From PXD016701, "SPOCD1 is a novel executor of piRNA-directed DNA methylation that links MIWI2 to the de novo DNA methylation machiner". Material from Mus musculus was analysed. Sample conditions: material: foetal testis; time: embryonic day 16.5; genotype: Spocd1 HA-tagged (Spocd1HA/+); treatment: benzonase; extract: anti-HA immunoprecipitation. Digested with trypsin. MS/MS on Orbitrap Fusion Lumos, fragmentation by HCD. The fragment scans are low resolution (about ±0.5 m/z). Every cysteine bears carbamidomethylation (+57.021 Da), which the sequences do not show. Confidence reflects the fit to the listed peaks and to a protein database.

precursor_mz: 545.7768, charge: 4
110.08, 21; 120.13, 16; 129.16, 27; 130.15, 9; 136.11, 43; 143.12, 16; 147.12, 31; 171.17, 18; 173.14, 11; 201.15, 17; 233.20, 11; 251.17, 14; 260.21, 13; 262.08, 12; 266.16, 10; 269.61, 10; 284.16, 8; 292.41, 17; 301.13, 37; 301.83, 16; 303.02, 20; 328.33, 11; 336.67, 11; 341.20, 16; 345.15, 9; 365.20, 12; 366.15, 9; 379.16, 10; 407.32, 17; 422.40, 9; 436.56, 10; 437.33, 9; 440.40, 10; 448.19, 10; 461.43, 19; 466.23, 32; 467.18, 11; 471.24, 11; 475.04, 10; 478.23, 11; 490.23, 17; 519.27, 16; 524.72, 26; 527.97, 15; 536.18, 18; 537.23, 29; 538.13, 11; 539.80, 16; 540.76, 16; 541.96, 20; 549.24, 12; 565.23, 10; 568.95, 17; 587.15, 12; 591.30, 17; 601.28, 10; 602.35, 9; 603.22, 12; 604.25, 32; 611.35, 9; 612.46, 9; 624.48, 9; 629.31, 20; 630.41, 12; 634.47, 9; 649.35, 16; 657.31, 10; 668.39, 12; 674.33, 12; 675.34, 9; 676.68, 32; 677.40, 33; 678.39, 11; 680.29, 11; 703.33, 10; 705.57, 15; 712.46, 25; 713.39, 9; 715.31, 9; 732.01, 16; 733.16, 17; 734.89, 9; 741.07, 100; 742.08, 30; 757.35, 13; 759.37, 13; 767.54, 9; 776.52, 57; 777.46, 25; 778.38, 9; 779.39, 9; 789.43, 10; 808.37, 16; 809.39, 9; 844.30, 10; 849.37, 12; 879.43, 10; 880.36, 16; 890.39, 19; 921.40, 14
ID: LHNTYAGASEKETELEFLK
Assignment confidence: 99%
Share of listed intensity explained: 32%; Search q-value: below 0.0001; Protein match: Tyrosine-protein phosphatase non-receptor type 13 (Ptpn13, Q64512); Species: Mus musculus; Measured neutral mass: 2179.078 Da
Peaks accounted for: 147.12 (y1) | 260.21 (y2) | 407.32 (y3) | 536.18 (y4) | 649.35 (y5) | 879.43 (y7) | 568.95 (y9^2+) | 676.68 (y11^2+) | 712.46 (y12^2+) | 741.07 (y13^2+) | 776.52 (y14^2+) | 251.17 (b2) | 365.20 (b3) | 466.23 (b4) | 629.31 (b5) | 757.35 (b7) | 110.08 (imm. H) | 120.13 (imm. F) | 136.11 (imm. Y) | 467.18 (b4 isotope)